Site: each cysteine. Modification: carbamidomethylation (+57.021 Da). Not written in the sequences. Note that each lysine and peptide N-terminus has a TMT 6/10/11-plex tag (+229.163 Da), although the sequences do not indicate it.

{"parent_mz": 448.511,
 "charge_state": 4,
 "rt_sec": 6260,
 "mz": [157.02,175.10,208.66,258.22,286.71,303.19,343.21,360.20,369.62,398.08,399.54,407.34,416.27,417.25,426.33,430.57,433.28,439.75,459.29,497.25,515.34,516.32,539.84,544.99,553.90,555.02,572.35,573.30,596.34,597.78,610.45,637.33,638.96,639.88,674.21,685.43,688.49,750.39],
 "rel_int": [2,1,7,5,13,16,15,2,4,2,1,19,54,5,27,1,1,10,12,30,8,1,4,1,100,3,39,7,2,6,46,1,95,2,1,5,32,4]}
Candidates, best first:
#1 HLHNDFLLGVLQR (prob. 0.99)
Formula: C79[13C]4H132N23[15N]O20
Matched intensity: 92%
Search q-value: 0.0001
Source protein: Probable ATP-dependent RNA helicase DHX34 (DHX34, Q14147)
Organism: Homo sapiens
Measured neutral mass: 1790.015 Da
Peaks accounted for: y2 = 303.19, y3 = 416.27, y3 2+ = 208.66, y4 = 515.34, y4 2+ = 258.22, y5 = 572.35, y5 2+ = 286.71, y6 = 685.43, y6 2+ = 343.21, b7 2+ = 553.90, b8 2+ = 610.45, b8 3+ = 407.34, b9 2+ = 638.96, b9 3+ = 426.33, b10 2+ = 688.49, b10 3+ = 459.29, b6 2+ or b11 3+ = 497.25, y3 M+1 = 417.25, y4 M+1 = 516.32, y5 M+1 = 573.30

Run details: Source organism: Homo sapiens. Proteolysis was carried out with trypsin. Acquired on Orbitrap Fusion Lumos with CID. Fragments were measured at unit resolution, so match them within 0.5 m/z.